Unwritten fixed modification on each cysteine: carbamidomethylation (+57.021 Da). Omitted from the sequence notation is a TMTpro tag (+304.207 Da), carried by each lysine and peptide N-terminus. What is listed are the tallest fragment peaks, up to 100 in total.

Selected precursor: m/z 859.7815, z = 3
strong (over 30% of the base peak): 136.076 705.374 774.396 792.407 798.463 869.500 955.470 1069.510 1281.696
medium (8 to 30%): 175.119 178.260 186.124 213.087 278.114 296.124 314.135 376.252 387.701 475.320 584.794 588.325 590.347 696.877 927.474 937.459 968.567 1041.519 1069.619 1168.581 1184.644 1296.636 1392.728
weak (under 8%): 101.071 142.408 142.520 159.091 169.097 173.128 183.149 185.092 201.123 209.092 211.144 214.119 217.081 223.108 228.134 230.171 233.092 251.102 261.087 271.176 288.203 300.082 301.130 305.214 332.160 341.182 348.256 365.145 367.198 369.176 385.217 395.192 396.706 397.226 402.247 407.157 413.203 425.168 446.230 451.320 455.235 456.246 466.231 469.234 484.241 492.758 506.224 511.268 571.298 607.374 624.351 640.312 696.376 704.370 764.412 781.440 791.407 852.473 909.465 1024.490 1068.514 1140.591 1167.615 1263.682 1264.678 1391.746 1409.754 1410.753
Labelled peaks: y1 at 175.119, y2 at 288.203, y3 at 402.247, y4 at 588.325, y6 at 798.463, y7 at 869.500, y8 at 968.567, y9 at 1069.619, y10 at 1184.644, y11 at 1281.696, y12 at 1409.754, b1 at 376.252, b2 at 475.320, b3 at 590.347, b4 at 705.374, b5 at 792.407, b6 at 955.470, b7 at 1069.510, b8 at 1168.581, b9 at 1296.636, y2-NH3 at 271.176, y3-NH3 at 385.217, y4-NH3 at 571.298, y6-NH3 at 781.440, y7-NH3 at 852.473, y10-NH3 at 1167.615, y11-H2O at 1263.682, y11-NH3 at 1264.678, y12-H2O at 1391.746, y12-NH3 at 1392.728, y12-H2O++ at 696.376, b5-H2O at 774.396, b6-H2O at 937.459, a1 at 348.256, a5 at 764.412, a6 at 927.474, a7 at 1041.519, a8 at 1140.591, int AP at 169.097, int TV-CO at 173.128, int PI-CO at 183.149, int PD-CO at 185.092, int NV-CO at 186.124, int TV at 201.123, int PI at 211.144, int PD at 213.087, int NV at 214.119, int DT at 217.081, int SY-CO at 223.108, int VQ at 228.134, int SY-H2O at 233.092, int SY at 251.102, int YN at 278.114, int PDT-H2O at 296.124, int WN at 301.130, int PDT at 314.135, int SYN at 365.145, int PIW at 397.226, int PDTV at 413.203, int PDTVA at 484.241, int PIWN at 511.268, int PIWNL at 624.351, Q immonium at 101.071, Y immonium at 136.076, W immonium at 159.091, whole tag at 305.214, y12 isotope at 1410.753
First choice: AVDDSYNVQPDTVAPIWNLR, firm, 99%
Error: +1.2 ppm
Cleavages seen: 18 of 19
Protein: Sulfite oxidase, mitochondrial (Suox, Q8R086)
Position in protein: 511-530
Precursor neutral mass: 2576.323 Da
Residues the ladder does not order: P15-I16

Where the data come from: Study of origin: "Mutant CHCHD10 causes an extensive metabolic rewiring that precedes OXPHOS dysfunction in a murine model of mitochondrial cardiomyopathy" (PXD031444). organism=Mus musculus. Conditions of this sample: material: heart. The enzyme used for digestion was trypsin. Instrument used: Orbitrap Fusion Lumos. Fragmentation used: HCD.